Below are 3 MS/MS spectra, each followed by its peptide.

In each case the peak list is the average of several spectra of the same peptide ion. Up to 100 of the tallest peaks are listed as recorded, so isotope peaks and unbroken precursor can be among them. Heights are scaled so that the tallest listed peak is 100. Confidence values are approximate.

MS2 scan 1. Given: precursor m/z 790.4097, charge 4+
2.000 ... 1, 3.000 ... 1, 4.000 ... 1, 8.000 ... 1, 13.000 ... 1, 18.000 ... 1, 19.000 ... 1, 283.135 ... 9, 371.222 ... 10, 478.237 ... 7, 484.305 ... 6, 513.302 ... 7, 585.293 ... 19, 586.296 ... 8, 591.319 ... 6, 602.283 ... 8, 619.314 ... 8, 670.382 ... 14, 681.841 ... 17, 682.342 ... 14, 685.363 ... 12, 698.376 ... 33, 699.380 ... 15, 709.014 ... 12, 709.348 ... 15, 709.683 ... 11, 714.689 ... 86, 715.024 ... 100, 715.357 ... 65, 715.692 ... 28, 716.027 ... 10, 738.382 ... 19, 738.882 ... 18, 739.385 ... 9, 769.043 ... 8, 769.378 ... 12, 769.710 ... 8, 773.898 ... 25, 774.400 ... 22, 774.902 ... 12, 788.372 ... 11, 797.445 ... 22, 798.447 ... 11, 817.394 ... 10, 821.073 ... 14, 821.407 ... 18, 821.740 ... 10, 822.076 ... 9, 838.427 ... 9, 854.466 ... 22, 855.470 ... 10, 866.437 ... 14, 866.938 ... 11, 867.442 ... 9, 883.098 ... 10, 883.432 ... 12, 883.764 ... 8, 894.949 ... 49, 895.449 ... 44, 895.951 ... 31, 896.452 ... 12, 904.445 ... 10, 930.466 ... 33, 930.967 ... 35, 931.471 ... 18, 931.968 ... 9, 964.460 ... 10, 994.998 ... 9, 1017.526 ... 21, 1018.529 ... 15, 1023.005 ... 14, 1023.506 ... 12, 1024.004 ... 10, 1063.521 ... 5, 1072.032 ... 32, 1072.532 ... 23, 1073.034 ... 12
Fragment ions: 817.39 = y(8)+, 964.46 = y(9)+, 681.84 = y(13)++, 738.38 = y(14)++, 773.90 = y(15)++, 866.44 = y(17)++, 894.95 = y(18)++, 930.47 = y(19)++, 1023.01 = y(21)++, 714.69 = y(22)+++, 769.04 = y(23)+++, 821.07 = y(25)+++, 883.10 = y(26)+++, 698.38 = b(6)+, 797.45 = b(7)+, 854.47 = b(8)+, 1017.53 = b(9)+, 670.38 = a(6)+, 283.14 = internal PGQ, 682.34 = y(13)++ isotope, 699.38 = b(6)+ isotope, 715.02 = y(22)+++ isotope, 715.36 = y(22)+++ 2nd isotope, 715.69 = y(22)+++ 3rd isotope, 738.88 = y(14)++ isotope, 739.39 = y(14)++ 2nd isotope, 769.38 = y(23)+++ isotope, 769.71 = y(23)+++ 2nd isotope, 774.40 = y(15)++ isotope, 774.90 = y(15)++ 2nd isotope, 798.45 = b(7)+ isotope, 821.41 = y(25)+++ isotope, 821.74 = y(25)+++ 2nd isotope, 822.08 = y(25)+++ 3rd isotope, 855.47 = b(8)+ isotope, 866.94 = y(17)++ isotope, 867.44 = y(17)++ 2nd isotope, 883.43 = y(26)+++ isotope, 883.76 = y(26)+++ 2nd isotope, 895.45 = y(18)++ isotope, 895.95 = y(18)++ 2nd isotope, 896.45 = y(18)++ 3rd isotope, 930.97 = y(19)++ isotope, 931.47 = y(19)++ 2nd isotope, 931.97 = y(19)++ 3rd isotope, 1018.53 = b(9)+ isotope, 1023.51 = y(21)++ isotope, 1024.00 = y(21)++ 2nd isotope
Candidate: IDGILWVGYPGQAGGQAIADVIFGHHNPGAK (prob. 0.90)
Calculated monoisotopic mass: 3157.6098 Da
Stretches of unproven order: I1-L5, G11-Q12, G15-Q16, A19-I22, G24-K31

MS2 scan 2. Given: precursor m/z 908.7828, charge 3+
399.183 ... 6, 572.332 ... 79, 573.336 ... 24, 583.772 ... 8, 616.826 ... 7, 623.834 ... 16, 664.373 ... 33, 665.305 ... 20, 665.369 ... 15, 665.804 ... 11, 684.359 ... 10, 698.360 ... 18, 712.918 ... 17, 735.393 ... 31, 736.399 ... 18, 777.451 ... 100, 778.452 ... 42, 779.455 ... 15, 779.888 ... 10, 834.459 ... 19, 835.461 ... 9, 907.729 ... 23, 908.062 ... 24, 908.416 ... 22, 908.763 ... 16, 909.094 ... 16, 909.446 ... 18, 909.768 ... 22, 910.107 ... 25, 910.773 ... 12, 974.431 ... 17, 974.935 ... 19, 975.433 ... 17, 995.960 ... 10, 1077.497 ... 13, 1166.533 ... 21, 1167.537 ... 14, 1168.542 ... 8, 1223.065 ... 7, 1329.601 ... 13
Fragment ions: 572.33 = y(6)+, 735.39 = y(7)+, 834.46 = y(8)+, 1166.53 = y(11)+, 583.77 = y(11)++, 1329.60 = y(12)+, 665.31 = y(12)++, 974.43 = y(18)++, 664.37 = b(6)+, 777.45 = b(7)+, 616.83 = b(12)++, 698.36 = b(13)++, 779.89 = b(14)++, 908.76 = parent+++, 399.18 = internal PSVD, 573.34 = y(6)+ isotope, 665.37 = b(6)+ isotope, 665.80 = y(12)++ isotope, 736.40 = y(7)+ isotope, 778.45 = b(7)+ isotope, 779.46 = b(7)+ 2nd isotope, 835.46 = y(8)+ isotope, 909.09 = parent+++ isotope, 974.94 = y(18)++ isotope, 975.43 = y(18)++ 2nd isotope, 1167.54 = y(11)+ isotope, 1168.54 = y(11)+ 2nd isotope
Candidate: HLLSNVLPSVDGYYGN[+0.9840]C[+57.0215]VYPGGLTK (prob. 0.90)
Calculated monoisotopic mass: 2723.3265 Da
Stretches of unproven order: H1-V6, P8-G12, G15-C17, P20-K25

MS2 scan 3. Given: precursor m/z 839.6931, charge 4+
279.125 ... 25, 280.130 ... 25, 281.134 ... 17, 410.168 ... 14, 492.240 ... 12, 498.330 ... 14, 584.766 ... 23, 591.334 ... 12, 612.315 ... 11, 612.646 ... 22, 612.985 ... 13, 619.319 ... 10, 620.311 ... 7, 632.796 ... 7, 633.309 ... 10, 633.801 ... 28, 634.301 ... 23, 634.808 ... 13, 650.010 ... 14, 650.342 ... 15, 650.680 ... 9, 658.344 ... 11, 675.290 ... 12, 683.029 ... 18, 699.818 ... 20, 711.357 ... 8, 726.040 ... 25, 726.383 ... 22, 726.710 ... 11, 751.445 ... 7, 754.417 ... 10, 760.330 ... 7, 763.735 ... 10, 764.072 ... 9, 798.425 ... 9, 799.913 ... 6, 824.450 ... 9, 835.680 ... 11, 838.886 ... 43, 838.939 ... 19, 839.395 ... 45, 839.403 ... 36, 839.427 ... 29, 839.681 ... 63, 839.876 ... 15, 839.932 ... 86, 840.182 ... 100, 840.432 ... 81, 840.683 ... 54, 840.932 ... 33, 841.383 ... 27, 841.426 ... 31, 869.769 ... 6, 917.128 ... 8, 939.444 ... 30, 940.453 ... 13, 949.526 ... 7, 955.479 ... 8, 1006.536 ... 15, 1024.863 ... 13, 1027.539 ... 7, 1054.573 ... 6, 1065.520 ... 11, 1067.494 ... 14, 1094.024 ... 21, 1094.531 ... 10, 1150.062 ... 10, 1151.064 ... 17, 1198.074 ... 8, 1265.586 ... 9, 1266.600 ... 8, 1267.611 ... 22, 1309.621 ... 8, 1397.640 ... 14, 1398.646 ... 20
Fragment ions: 939.44 = y(9)+, 1067.49 = y(10)+, 1309.62 = y(12)+, 1198.07 = y(23)++, 751.45 = b(6)+, 591.33 = b(10)++, 799.91 = b(15)++, 612.32 = b(17)+++, 650.01 = b(18)+++, 683.03 = b(19)+++, 726.04 = b(20)+++, 763.74 = b(21)+++, 839.68 = parent++++, 612.65 = b(17)+++ isotope, 612.99 = b(17)+++ 2nd isotope, 650.34 = b(18)+++ isotope, 650.68 = b(18)+++ 2nd isotope, 726.38 = b(20)+++ isotope, 726.71 = b(20)+++ 2nd isotope, 764.07 = b(21)+++ isotope, 839.93 = parent++++ isotope, 840.18 = parent++++ 2nd isotope, 840.43 = parent++++ 3rd isotope, 940.45 = y(9)+ isotope
Candidate: HFKPIKPLGYGDTGSVHLVELQGSGELFAMK (prob. 0.90)
Calculated monoisotopic mass: 3354.7435 Da
Stretches of unproven order: H1-K6, P7-L8, G9-Y10, G11-S15, V16-H17, G23-K31

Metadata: The sample was sourced from Zea mays. Note that fragmentation was by CID.